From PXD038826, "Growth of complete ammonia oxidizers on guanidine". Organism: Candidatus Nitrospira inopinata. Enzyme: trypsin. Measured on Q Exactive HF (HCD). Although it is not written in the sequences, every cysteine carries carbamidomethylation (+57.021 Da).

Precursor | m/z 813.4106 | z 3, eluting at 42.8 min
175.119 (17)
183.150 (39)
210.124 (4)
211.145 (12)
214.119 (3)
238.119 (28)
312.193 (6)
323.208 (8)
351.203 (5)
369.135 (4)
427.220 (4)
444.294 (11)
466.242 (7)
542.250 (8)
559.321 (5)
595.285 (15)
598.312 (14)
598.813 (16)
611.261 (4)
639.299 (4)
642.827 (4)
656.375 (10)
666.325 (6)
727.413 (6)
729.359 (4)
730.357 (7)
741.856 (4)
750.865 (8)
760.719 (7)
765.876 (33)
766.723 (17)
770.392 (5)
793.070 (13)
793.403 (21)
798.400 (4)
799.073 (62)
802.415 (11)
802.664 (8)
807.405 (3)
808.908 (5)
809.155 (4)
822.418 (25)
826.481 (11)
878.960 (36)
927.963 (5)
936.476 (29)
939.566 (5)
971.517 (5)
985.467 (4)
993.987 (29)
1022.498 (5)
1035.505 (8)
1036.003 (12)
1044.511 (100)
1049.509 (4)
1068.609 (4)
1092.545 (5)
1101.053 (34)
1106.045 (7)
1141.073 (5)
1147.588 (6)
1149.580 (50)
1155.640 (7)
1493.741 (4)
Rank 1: [+43.0058]-PPITDDLIAQHNLTRDEYQR
Assignment confidence: more likely than not, 70%
Also possible: none found
Observed mass: 2437.210 Da
Assigned peaks:
y1 +R 175.119
y3 +YQ 466.242
y4 +E 595.285
y10^2+ 666.325
y11^2+ +Q 730.357
y12^2+ +A 765.876
y13^2+ +I 822.418
y14^2+ +L 878.960
y15^2+ +D 936.476
y16^2+ +D 993.987
y17^2+ +T 1044.511
y18^2+ +I 1101.053
y19^2+ +P 1149.580
y19^3+ 766.723
b2 +[+43.0058]-PP 238.119
b3 +I 351.203
y15-17^2+ 927.963
y16-17^2+ 985.467
y17-18^2+ 1035.505
y17-17^2+ 1036.003
y18-17^2+ 1092.545
y19-17^2+ 1141.073
a2 210.124
a3 323.208
prec-18^3+ 807.405
internal PI-28 183.150
internal PI 211.145
internal PIT 312.193
internal PITD 427.220
internal PITDD 542.250